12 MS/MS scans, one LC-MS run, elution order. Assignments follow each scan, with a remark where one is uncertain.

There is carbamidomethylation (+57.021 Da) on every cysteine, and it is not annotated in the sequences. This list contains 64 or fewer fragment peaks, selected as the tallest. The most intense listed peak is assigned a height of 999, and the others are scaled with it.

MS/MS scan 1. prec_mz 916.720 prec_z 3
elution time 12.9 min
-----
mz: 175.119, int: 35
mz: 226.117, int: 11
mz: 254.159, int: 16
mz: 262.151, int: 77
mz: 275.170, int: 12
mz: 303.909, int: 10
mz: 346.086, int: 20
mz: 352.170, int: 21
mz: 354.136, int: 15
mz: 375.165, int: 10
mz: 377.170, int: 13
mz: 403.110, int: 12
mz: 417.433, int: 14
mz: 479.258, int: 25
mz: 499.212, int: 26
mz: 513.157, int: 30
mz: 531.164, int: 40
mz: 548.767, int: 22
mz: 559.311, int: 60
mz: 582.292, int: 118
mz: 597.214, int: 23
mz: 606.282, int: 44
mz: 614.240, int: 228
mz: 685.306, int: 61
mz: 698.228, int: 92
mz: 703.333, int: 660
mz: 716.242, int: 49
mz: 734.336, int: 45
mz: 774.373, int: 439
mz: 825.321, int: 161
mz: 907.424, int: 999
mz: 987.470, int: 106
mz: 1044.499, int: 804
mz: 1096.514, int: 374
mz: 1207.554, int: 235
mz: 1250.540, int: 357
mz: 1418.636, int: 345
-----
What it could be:
#1 DDDGQGQPQGSEDPNYGGGVAPGTADSR at M+1, 90%
Molecular formula: C109H163N35O49
Theoretical neutral mass: 2746.1339 Da
What each peak is: {"y_1": 175.12, "internal QP": 226.12, "y_2": 262.15, "b_3": 346.09, "y_7++": 352.17, "internal PNY": 375.17, "y_3": 377.17, "b_4": 403.11, "internal PQGSE": 499.21, "b_5-H2O": 513.16, "b_5": 531.16, "y_6": 606.28, "internal PQGSED": 614.24, "b_7-H2O": 698.23, "y_7": 703.33, "b_7": 716.24, "y_8": 774.37, "y_11": 987.47, "y_12": 1044.50, "y_13": 1207.55, "y_26-NH3++": 1250.54, "y_15": 1418.64}

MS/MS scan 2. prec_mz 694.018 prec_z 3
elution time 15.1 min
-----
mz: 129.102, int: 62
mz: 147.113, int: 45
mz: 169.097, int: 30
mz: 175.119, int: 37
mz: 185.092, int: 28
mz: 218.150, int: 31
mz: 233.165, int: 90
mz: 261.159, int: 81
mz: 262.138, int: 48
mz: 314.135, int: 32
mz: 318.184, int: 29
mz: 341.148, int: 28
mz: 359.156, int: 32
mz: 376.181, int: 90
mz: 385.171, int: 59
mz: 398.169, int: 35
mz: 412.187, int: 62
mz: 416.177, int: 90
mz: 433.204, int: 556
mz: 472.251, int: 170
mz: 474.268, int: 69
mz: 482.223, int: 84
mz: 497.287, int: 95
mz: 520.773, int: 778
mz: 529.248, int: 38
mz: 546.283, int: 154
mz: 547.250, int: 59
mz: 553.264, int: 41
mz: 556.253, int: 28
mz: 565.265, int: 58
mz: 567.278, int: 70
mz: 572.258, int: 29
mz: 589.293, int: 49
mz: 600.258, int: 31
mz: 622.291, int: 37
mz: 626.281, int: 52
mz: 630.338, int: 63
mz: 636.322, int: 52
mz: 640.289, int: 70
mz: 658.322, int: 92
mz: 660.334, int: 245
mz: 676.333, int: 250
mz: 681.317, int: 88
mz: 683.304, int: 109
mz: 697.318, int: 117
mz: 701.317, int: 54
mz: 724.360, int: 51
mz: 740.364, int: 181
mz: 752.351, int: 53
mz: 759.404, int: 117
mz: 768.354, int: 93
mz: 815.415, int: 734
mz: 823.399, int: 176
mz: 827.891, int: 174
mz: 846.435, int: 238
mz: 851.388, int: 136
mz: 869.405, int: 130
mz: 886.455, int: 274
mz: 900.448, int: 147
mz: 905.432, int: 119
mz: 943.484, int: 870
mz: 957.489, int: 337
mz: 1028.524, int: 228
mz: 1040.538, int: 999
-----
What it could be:
#1 AVPAPSEASGATPPSVADNAAAK at M+1, 90%
Molecular formula: C88H143N25O33
Theoretical neutral mass: 2078.0280 Da
What each peak is: {"y_1-H2O": 129.10, "y_1": 147.11, "y_2": 218.15, "internal PSE": 314.14, "internal APSE": 385.17, "y_10++": 472.25, "y_5": 474.27, "internal PAPSE": 482.22, "y_11++": 520.77, "internal PAPSEA": 553.26, "internal PPSVAD": 567.28, "y_6": 589.29, "y_7": 660.33, "y_8": 759.40, "y_9": 846.44, "y_10": 943.48, "y_11": 1040.54}

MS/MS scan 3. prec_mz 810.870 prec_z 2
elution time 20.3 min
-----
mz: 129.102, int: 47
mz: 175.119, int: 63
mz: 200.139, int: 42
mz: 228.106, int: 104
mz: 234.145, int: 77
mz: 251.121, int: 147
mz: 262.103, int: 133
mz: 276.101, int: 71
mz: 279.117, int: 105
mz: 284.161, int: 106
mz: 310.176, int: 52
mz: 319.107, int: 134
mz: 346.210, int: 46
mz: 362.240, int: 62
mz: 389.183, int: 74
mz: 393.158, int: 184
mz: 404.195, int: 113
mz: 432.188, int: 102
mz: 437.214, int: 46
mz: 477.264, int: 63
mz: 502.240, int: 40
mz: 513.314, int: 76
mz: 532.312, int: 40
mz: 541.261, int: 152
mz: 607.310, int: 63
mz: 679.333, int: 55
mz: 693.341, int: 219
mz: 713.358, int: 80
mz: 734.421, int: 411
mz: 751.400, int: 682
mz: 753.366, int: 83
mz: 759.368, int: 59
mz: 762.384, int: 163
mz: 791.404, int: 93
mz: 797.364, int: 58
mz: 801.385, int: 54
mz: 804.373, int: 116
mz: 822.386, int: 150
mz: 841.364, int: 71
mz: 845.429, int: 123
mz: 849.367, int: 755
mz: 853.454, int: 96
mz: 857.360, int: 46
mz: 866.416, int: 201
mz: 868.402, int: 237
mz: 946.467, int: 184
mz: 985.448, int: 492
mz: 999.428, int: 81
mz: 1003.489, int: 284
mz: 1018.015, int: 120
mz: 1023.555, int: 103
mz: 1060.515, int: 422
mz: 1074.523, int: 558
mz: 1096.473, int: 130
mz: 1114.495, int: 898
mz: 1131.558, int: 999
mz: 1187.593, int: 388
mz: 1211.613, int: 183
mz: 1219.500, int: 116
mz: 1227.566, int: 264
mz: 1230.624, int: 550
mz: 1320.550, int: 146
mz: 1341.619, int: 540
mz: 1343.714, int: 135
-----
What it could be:
#1 MFNIEYESEDKSK at M+1, 99%
Molecular formula: C70H106N16O26S
Theoretical neutral mass: 1618.7185 Da
What each peak is: {"y_1-H2O": 129.10, "y_2": 234.15, "a_2": 251.12, "b_2": 279.12, "y_3": 362.24, "b_3": 393.16, "y_4": 477.26, "y_6": 693.34, "y_7-H2O": 804.37, "y_7": 822.39, "y_8": 985.45, "y_9-H2O": 1096.47, "y_9": 1114.50, "y_10": 1227.57, "y_11": 1341.62}

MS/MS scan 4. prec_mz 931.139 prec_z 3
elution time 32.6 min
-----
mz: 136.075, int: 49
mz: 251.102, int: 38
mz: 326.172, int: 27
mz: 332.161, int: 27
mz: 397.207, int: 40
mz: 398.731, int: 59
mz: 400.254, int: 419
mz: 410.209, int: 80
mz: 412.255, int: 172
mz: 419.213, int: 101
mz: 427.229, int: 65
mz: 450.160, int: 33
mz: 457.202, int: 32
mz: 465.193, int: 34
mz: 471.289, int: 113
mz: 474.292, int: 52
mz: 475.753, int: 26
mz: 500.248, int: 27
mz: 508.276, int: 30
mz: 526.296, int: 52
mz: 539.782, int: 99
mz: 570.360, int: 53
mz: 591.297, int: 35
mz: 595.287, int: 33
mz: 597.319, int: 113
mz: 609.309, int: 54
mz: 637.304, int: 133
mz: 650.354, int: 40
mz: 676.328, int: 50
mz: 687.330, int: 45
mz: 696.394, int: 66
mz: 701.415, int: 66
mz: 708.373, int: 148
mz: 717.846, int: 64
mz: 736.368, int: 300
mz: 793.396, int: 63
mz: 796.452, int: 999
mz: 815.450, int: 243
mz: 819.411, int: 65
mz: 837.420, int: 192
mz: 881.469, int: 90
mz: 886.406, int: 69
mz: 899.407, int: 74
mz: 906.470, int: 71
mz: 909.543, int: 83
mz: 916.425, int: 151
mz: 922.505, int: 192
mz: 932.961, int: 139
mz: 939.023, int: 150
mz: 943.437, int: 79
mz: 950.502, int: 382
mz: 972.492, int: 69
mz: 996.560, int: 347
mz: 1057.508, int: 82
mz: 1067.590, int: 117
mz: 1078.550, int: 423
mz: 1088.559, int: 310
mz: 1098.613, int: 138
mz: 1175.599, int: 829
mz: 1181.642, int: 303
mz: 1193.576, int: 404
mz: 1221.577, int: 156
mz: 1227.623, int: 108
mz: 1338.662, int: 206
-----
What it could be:
#1 IDDRHVTIQN(+0.98)GTTYSCINNIDVLK at M+1, 80%
#2 IDDRHVTIQNGTTYSCINNIDVLK at M+2, 10%
The extra dalton could be deamidation or an isotope peak.
What each peak is, taking the likeliest candidate: {"immonium Y": 136.08, "internal YS": 251.10, "b_7-H2O++": 410.21, "b_7++": 419.21, "internal NNID": 457.20, "y_4": 474.29, "b_8++": 475.75, "b_4": 500.25, "b_9++": 539.78, "a_5": 609.31, "b_5": 637.30, "b_12++": 676.33, "y_6": 701.42, "a_6": 708.37, "b_13-H2O++": 717.85, "b_6": 736.37, "y_7": 815.45, "b_7-H2O": 819.41, "b_7": 837.42, "a_8": 922.51, "b_8": 950.50, "b_9": 1078.55, "y_9": 1088.56, "y_10": 1175.60, "b_10": 1193.58, "y_11": 1338.66}

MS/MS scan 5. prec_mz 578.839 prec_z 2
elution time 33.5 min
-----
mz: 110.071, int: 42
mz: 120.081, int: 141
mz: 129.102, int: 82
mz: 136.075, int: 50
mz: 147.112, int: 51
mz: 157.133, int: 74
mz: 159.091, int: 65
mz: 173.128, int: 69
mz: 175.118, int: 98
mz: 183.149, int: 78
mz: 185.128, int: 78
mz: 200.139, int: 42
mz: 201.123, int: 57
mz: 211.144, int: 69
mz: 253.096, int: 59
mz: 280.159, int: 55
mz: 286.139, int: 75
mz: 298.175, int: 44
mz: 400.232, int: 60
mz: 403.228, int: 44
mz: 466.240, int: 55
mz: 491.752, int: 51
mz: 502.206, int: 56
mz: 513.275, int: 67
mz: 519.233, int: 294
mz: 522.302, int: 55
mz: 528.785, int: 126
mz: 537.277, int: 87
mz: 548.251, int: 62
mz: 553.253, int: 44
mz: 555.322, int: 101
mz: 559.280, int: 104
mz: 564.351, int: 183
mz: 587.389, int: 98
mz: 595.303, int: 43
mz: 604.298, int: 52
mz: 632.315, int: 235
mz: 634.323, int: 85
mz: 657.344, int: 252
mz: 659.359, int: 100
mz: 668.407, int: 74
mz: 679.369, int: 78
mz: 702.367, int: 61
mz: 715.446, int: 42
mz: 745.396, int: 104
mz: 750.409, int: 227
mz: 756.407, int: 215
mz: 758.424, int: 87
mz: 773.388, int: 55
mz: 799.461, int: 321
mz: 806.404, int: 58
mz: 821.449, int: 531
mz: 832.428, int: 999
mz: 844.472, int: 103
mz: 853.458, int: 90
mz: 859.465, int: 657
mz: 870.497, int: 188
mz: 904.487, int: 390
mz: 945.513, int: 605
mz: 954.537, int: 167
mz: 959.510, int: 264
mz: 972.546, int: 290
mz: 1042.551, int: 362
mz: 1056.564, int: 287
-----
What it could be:
#1 IPLSIIPSCR at M+1, 90%
Molecular formula: C51H90N14O14S
Theoretical neutral mass: 1154.6482 Da
What each peak is: {"y_1": 175.12, "a_2": 183.15, "b_2": 211.14, "internal PLS": 298.18, "y_4-NH3": 502.21, "y_9-NH3++": 513.28, "y_4": 519.23, "y_5": 632.32, "y_6": 745.40, "y_7": 832.43, "y_8": 945.51, "y_9": 1042.55}

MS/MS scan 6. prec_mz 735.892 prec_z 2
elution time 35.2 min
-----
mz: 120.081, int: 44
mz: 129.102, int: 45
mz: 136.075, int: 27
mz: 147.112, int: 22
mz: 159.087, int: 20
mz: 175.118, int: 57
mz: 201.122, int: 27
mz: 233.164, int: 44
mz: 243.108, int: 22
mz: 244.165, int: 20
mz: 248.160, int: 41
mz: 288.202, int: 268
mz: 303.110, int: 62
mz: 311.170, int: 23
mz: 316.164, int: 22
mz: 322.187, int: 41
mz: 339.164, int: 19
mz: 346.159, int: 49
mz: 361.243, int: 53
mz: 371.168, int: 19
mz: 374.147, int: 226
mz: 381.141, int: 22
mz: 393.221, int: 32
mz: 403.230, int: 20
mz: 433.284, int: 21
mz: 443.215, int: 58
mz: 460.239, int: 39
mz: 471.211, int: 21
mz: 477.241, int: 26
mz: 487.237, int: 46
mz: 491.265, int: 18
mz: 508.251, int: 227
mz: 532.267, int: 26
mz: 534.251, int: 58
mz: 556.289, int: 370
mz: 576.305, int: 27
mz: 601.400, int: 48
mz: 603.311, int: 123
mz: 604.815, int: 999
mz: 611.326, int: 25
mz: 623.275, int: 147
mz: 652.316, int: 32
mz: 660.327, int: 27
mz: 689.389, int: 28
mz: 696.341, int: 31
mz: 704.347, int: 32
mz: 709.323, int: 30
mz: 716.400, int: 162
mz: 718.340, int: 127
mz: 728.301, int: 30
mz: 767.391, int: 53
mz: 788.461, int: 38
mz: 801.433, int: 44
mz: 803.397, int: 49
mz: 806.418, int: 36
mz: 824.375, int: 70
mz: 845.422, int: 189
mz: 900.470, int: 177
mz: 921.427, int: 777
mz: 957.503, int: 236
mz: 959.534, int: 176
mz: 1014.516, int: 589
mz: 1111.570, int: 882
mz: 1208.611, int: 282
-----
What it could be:
#1 FIPPGGPSLAEDLR at M+2, 99%
Molecular formula: C67H105N17O20
Theoretical neutral mass: 1467.7722 Da
What each peak is: {"immonium F": 120.08, "y_1": 175.12, "internal SL": 201.12, "a_2": 233.16, "y_2": 288.20, "y_3": 403.23, "y_4": 532.27, "y_11++": 556.29, "y_5": 603.31, "y_12++": 604.82, "y_6": 716.40, "y_8": 900.47, "y_9": 957.50, "y_10": 1014.52, "y_11": 1111.57, "y_12": 1208.61}

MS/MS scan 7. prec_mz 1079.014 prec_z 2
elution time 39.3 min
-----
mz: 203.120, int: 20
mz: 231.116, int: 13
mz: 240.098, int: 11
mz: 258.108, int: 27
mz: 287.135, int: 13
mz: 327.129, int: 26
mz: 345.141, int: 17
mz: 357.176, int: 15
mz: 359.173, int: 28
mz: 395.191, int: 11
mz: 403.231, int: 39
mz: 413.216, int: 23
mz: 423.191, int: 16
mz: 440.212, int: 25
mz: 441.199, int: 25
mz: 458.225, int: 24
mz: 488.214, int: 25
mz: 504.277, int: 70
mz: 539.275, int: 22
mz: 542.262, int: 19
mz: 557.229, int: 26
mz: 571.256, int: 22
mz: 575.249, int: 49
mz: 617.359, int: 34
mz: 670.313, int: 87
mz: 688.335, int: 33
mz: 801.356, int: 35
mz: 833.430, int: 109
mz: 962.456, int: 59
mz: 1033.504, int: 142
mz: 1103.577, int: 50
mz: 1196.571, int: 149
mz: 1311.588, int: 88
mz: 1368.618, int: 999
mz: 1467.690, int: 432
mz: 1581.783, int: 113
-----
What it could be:
#1 MVQESLVGDYAESELTNAAK at M+2, 99%
Molecular formula: C91H147N23O35S
Theoretical neutral mass: 2154.0151 Da
What each peak is: {"a_2": 203.12, "b_2": 231.12, "internal QE-H2O": 240.10, "internal QE": 258.11, "internal TNA": 287.14, "internal QES-H2O": 327.13, "internal QES": 345.14, "internal VQE": 357.18, "b_3": 359.17, "y_4": 403.23, "internal QESL": 458.23, "b_4": 488.21, "y_5": 504.28, "b_5-H2O": 557.23, "b_5": 575.25, "y_6": 617.36, "b_6-H2O": 670.31, "b_6": 688.34, "y_8": 833.43, "y_10": 1033.50, "y_11": 1196.57, "y_12": 1311.59, "y_13": 1368.62, "y_14": 1467.69}

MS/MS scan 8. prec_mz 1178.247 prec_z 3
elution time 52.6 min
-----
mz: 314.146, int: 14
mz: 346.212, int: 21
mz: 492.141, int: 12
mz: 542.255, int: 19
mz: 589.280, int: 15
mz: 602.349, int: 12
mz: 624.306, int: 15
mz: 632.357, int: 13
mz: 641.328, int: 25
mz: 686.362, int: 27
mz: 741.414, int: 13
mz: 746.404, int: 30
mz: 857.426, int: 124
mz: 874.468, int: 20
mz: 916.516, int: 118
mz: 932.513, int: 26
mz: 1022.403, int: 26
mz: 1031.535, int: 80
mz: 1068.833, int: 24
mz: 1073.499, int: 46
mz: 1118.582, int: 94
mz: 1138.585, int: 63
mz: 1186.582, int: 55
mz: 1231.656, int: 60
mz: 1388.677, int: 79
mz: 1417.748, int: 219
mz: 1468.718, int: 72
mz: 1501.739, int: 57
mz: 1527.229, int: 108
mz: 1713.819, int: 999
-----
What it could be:
#1 GYFLGDDFINDSRPSATTTSGVLSN(+0.98)GIGSVLSQR, 60%
#2 something unlisted, 40%
What each peak is: {"y_5": 602.35, "y_7": 746.40, "y_9": 916.52, "y_10": 1031.54, "b_20++": 1073.50, "y_11": 1118.58, "y_23++": 1138.59, "y_12": 1231.66}

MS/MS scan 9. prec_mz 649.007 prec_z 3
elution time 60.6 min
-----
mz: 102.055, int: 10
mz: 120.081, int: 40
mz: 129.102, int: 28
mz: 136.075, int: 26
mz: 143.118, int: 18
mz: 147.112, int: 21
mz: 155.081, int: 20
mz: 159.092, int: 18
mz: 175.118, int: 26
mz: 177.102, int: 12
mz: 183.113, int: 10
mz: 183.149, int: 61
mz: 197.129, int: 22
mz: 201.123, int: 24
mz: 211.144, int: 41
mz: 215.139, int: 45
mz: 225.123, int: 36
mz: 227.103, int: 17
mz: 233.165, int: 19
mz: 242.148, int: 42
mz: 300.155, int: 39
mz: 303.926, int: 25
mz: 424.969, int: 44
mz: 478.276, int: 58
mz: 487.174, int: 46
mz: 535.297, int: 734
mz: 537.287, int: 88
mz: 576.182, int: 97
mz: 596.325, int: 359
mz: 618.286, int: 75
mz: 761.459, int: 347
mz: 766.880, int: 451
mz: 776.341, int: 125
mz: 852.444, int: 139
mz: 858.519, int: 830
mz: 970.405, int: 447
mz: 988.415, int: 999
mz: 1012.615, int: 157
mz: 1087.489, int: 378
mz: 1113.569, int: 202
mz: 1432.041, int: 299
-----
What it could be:
#1 ELGLPEDPDVPLLGFVGR, carrying a sodium ion in place of a proton (+21.982 Da) at an undetermined site, 90%
What each peak is: {"a_1": 102.06, "immonium F": 120.08, "y_1": 175.12, "internal LP-CO": 183.15, "internal VP": 197.13, "internal LP": 211.14, "a_2": 215.14, "b_2-H2O": 225.12, "internal PE": 227.10, "b_3": 300.16, "y_4": 478.28, "y_5": 535.30, "y_11++": 596.33, "y_7": 761.46, "y_14++": 766.88, "y_8": 858.52, "b_9-H2O": 970.41, "b_9": 988.42, "b_10": 1087.49}

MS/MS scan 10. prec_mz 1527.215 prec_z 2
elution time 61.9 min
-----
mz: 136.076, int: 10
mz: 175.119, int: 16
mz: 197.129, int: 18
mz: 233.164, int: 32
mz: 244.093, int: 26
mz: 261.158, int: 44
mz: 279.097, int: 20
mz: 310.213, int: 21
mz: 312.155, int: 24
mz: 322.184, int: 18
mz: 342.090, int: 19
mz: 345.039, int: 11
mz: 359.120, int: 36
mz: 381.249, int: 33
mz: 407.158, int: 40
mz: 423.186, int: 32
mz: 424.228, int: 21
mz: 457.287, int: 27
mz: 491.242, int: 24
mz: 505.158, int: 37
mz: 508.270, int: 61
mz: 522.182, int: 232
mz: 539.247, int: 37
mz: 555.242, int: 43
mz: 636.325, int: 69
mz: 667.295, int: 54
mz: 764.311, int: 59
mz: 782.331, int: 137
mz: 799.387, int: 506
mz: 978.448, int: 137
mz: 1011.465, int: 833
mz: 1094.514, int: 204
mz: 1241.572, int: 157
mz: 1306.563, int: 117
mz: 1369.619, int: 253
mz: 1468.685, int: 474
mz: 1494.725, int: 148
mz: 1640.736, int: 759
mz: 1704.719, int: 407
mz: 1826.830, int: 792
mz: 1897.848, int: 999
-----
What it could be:
#1 FIYDQDPVIASVGDVQFM(+15.99)PDYQWFR at M+1, 99%
Molecular formula: C143H198N32O41S
Theoretical neutral mass: 3051.4113 Da
What each peak is: {"immonium Y": 136.08, "y_1": 175.12, "a_2": 233.16, "b_2": 261.16, "internal PVI": 310.21, "internal DPV": 312.16, "y_2": 322.18, "internal DQD": 359.12, "internal PVIA": 381.25, "internal YDQ": 407.16, "b_3": 424.23, "y_3-NH3": 491.24, "y_3": 508.27, "internal YDQD": 522.18, "b_4": 539.25, "y_4": 636.33, "b_6-H2O": 764.31, "b_6": 782.33, "y_5": 799.39, "b_8": 978.45, "y_7": 1011.47, "y_9-CH4SO": 1241.57, "y_10-CH4SO": 1369.62, "y_11-CH4SO": 1468.69, "y_13-CH4SO": 1640.74, "y_13": 1704.72, "y_15-CH4SO": 1826.83}

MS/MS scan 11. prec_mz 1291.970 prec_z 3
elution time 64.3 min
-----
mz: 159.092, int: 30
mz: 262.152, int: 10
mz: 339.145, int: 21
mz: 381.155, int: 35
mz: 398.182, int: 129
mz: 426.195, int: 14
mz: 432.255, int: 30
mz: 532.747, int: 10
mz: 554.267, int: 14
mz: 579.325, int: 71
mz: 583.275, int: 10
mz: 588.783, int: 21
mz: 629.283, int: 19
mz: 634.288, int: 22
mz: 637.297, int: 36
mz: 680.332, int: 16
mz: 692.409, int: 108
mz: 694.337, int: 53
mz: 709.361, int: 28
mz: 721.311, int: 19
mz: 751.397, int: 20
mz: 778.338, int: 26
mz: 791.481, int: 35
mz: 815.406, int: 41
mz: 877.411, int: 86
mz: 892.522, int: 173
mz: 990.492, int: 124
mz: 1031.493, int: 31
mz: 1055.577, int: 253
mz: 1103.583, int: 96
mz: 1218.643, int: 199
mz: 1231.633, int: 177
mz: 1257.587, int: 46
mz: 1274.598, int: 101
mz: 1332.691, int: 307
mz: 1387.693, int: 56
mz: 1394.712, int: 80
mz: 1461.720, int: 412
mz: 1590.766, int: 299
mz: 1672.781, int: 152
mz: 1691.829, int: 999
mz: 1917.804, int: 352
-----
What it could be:
#1 NPWPNVDAHSGVLLQYYNITEENYYTVLFAVSR at M+1, 75%
#2 NPWPNVDAHSGVLLQ(+0.98)YYNITEENYYTVLFAVSR, 10%
#3 something unlisted, 15%
The extra dalton could be deamidation or an isotope peak.
What each peak is, taking the likeliest candidate: {"immonium W": 159.09, "y_2": 262.15, "b_3-NH3": 381.16, "b_3": 398.18, "internal PNVD": 426.20, "y_4": 432.26, "y_5": 579.33, "b_12-NH3++": 629.28, "y_6": 692.41, "b_13++": 694.34, "y_7": 791.48, "y_8": 892.52, "y_9": 1055.58, "y_10": 1218.64, "b_12-NH3": 1257.59, "b_12": 1274.60, "y_11": 1332.69, "b_13": 1387.69, "y_12": 1461.72, "y_13": 1590.77, "y_14": 1691.83}

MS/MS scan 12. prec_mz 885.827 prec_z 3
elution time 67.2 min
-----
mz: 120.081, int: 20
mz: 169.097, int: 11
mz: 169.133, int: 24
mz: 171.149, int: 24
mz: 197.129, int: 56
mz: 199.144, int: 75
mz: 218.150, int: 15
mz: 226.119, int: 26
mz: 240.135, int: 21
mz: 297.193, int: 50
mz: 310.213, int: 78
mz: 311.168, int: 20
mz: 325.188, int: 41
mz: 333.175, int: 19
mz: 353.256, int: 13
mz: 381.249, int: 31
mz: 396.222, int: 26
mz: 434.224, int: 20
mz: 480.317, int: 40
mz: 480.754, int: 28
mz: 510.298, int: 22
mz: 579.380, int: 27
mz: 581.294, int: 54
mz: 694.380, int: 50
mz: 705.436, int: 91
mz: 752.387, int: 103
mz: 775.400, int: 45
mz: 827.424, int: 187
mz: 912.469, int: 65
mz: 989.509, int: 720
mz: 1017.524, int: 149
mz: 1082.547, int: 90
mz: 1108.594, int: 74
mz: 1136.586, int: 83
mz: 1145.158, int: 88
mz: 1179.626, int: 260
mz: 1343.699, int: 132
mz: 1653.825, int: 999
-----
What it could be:
#1 VVVPVLAPGAVPAAAAAAATEILFTDAK + a sodium ion in place of a proton (+21.982 Da) (site open), 40%
#2 something unlisted, 60%
What each peak is: {"immonium F": 120.08, "internal AP": 169.10, "internal VP-CO": 169.13, "a_2": 171.15, "internal VP": 197.13, "b_2": 199.14, "y_2": 218.15, "internal APG": 226.12, "internal PAA": 240.14, "internal PVL": 310.21, "internal PAAA": 311.17, "internal PGAV": 325.19, "y_3": 333.18, "internal PVLA": 381.25, "y_4": 434.22, "y_5": 581.29, "y_6": 694.38, "y_17++": 827.42, "y_19++": 912.47, "y_21++": 989.51, "y_25++": 1179.63, "y_13": 1343.70, "y_17": 1653.83}

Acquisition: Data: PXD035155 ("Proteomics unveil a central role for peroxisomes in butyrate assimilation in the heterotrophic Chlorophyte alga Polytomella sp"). Taxonomy: Polytomella sp. SAG 198.80. The study asks which metabolic pathways let the non-photosynthetic green alga Polytomella sp. assimilate butyrate, a volatile fatty acid found in dark fermentation effluents. Cells were grown on acetate or butyrate at 1 gC/L, sampled in exponential phase and compared by label-free quantitative proteomics, with three biological replicates per carbon source. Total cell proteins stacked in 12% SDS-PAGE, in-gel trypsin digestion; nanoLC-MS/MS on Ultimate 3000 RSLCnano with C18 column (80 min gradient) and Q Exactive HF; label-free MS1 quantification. The sample: strain: SAG 198.80; material: cells; medium: HBP medium with butyrate (1 gC/L); time: exponential growth phase. The peptides result from digestion with trypsin. MS used: Q Exactive HF.